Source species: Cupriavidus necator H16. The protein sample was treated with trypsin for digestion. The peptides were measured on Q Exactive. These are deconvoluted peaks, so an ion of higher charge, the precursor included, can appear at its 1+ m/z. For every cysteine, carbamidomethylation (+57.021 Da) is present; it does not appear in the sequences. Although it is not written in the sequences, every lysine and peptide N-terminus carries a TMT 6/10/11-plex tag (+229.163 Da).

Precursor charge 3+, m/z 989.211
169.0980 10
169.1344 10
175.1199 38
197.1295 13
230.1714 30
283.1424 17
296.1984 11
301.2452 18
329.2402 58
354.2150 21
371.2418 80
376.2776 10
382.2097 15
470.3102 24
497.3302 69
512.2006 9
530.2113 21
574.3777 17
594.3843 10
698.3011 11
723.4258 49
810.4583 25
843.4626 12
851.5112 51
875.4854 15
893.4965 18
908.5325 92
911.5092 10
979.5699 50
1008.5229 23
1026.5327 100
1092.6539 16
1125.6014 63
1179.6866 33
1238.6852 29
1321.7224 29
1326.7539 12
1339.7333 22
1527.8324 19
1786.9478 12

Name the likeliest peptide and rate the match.
VPAPESTDVLTVSNFSLAGPGGAVVPVR 99%

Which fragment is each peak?
169.0980 internal-PA, 169.1344 internal-VP-CO, 175.1199 y_1, 197.1295 internal-VP, 230.1714 tag ion, 283.1424 internal-AGPG, 296.1984 internal-VVP, 301.2452 a_1, 329.2402 b_1, 354.2150 y_3-NH3, 371.2418 y_3, 382.2097 internal-PGGAV, 470.3102 y_4, 497.3302 b_3, 530.2113 internal-PESTD, 594.3843 b_4, 723.4258 b_5, 810.4583 b_6, 851.5112 y_9, 893.4965 b_7-H2O, 908.5325 y_10, 911.5092 b_7, 979.5699 y_11, 1008.5229 b_8-H2O, 1026.5327 b_8, 1092.6539 y_12, 1125.6014 b_9, 1179.6866 y_13, 1238.6852 b_10, 1321.7224 b_11-H2O, 1326.7539 y_14, 1339.7333 b_11, 1527.8324 y_16, 1786.9478 b_15

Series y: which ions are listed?
y1, y3, y4, y9, y10, y11, y12, y13, y14 and y16.

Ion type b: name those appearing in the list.
b1, b3, b4, b5, b6, b7, b8, b9, b10, b11 and b15.

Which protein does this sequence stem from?
SCP domain-containing protein (PHG342, Q7WX00), residues 273 to 300 (shared; other genes: 1).